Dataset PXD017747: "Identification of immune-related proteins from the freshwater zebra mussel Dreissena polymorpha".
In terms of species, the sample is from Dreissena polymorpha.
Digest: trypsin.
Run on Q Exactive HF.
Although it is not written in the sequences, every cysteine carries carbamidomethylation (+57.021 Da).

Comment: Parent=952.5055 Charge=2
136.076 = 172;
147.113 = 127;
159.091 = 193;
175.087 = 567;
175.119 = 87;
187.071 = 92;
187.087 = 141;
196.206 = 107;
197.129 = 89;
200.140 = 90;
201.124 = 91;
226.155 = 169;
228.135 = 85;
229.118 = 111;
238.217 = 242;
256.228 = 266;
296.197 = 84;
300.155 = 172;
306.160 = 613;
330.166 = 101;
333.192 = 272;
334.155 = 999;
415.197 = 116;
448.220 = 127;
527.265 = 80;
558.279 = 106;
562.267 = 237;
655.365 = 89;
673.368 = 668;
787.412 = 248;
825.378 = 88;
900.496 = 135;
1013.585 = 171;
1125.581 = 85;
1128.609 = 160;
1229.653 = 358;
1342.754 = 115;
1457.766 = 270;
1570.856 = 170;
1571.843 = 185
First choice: FWLDITDLLNPKDWK
Est. probability: 50%
Runners-up: FWIDITDLLNPKDWK, probability 50%
Mass alone cannot separate the I and L versions.
Fragment ions, taking the likeliest candidate:
136.076 = 172 = ?;
147.113 = 127 = y1;
159.091 = 193 = immonium W;
175.087 = 567 = ?;
175.119 = 87 = ?;
187.071 = 92 = ?;
187.087 = 141 = ?;
196.206 = 107 = ?;
197.129 = 89 = ?;
200.140 = 90 = int. LN-CO;
201.124 = 91 = int. LD-CO;
226.155 = 169 = int. PK;
228.135 = 85 = int. LN;
229.118 = 111 = int. LD;
238.217 = 242 = ?;
256.228 = 266 = ?;
296.197 = 84 = ?;
300.155 = 172 = ?;
306.160 = 613 = a2;
330.166 = 101 = int. DIT;
333.192 = 272 = y2;
334.155 = 999 = b2;
415.197 = 116 = int. WLD;
448.220 = 127 = y3;
527.265 = 80 = int. PKDW;
558.279 = 106 = ?;
562.267 = 237 = b4;
655.365 = 89 = ?;
673.368 = 668 = y5;
787.412 = 248 = y6;
825.378 = 88 = ?;
900.496 = 135 = y7;
1013.585 = 171 = y8;
1125.581 = 85 = ?;
1128.609 = 160 = y9;
1229.653 = 358 = y10;
1342.754 = 115 = ?;
1457.766 = 270 = y12;
1570.856 = 170 = y13;
1571.843 = 185 = ?